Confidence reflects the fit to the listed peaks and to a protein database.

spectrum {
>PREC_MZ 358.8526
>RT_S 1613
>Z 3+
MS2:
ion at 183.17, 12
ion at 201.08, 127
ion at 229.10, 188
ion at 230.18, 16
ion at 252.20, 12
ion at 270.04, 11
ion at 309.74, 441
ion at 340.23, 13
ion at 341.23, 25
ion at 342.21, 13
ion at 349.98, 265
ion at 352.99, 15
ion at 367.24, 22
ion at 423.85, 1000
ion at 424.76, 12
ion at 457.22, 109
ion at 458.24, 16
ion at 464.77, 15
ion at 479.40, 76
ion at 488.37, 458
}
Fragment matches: 423.85: y_7 2+; 488.37: y_8 2+; 309.74: y_5 2+; 229.10: b_2 or b_4 2+; 201.08: a_2; 457.22: b_4; 479.40: y_8-H2O 2+; 367.24: y_6 2+; 458.24: b_4 M+1
First choice: VELDDRAEK, confident, 99%
Modified residues: none
Elemental formula: C44H75N13O18
Explained intensity: 86%
Bonds covered: 4 of 8
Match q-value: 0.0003
Protein match: Threonine--tRNA ligase (thrS, Q189B8)
Species: Clostridioides difficile
Neutral mass: 1073.536 Da
Residues the ladder does not order: D5-K9

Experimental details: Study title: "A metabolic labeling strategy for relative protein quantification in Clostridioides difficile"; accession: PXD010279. The material is from Clostridioides difficile 630. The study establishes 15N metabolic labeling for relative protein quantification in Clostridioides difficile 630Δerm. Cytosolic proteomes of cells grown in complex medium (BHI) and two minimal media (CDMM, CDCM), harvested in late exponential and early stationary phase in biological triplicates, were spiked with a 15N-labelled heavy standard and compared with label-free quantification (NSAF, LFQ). Cytosolic protein from sonicated cells, 14N sample mixed 1:1 with 15N heavy standard, SDS-PAGE with 10 gel slices, in-gel trypsin digestion, iRT peptides; nanoLC C18 80 min gradient, LTQ Orbitrap Velos Pro, top-20 DDA. The sample: strain: 630Δerm; material: cells; extract: cytosolic protein fraction; medium: brain heart infusion (BHI) complex medium; time: late exponential phase; internal standard: 15N-labelled cells grown on 15N-CDCM. Protease: trypsin. Acquisition: CID on LTQ Orbitrap Velos. Fragments were measured at unit resolution, so match them within 0.5 m/z.